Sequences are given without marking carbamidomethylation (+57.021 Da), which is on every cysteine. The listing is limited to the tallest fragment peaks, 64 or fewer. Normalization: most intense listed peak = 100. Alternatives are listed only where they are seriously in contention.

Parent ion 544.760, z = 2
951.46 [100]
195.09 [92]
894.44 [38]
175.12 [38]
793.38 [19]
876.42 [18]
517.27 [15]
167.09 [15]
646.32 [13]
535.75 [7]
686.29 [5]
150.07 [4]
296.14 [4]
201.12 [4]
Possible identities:
- HGTFENVER (high, 99%)
Mods: none
Molecular formula: C46H69N15O16
Calculated mass: 1087.5047 Da
Bond coverage: 7 of 8
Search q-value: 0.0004
Observed mass: 1087.505 Da
Order not shown by the fragments: V7-E8
Peak assignments:
167.09,a2
175.12,y1
195.09,b2
296.14,b3
517.27,y4
535.75,prec-18(2+)
646.32,y5
686.29,b6
793.38,y6
876.42,y7-18
894.44,y7
951.46,y8

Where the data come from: Recorded for this sample: organism: Thalassiosira pseudonana; strain: CCMP1335; material: whole cells; treatment: cobalt added (no zinc); time: log phase; medium: EDTA-buffered trace metal seawater medium. The protease used was trypsin. Instrument: Q Exactive.